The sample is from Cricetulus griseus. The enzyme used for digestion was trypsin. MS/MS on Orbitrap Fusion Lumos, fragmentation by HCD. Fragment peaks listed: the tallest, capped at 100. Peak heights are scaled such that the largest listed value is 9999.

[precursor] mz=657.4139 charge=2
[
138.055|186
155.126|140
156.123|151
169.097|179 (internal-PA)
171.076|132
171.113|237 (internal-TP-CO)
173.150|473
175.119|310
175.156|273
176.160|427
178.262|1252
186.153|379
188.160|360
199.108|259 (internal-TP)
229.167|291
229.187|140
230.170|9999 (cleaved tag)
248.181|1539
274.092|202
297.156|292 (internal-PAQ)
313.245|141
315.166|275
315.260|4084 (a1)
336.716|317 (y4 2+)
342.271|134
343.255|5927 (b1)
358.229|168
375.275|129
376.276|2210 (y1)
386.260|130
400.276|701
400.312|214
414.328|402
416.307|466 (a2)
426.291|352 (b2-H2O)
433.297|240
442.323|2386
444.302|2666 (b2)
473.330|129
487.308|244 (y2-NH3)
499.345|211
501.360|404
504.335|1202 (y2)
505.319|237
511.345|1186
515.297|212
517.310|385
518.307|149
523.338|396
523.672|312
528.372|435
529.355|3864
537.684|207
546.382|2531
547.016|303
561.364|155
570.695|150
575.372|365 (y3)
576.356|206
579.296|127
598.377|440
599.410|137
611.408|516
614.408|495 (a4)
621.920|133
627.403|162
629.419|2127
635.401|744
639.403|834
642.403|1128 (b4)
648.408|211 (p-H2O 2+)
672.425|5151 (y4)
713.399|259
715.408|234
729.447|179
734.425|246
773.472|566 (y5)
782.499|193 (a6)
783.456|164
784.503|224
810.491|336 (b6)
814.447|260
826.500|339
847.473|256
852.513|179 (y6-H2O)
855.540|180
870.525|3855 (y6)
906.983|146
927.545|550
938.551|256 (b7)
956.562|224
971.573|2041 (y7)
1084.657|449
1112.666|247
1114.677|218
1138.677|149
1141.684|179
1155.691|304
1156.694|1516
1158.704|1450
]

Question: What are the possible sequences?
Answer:
1. [TMT6plex]-ITPTPAQK[TMT6plex] | 99%

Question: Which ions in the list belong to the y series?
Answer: y1, y2, y3, y4, y5, y6 and y7.

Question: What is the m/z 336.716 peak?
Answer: Peak at m/z 336.716, assigned y4 2+: the last 4 residues (PAQK), charge 2+.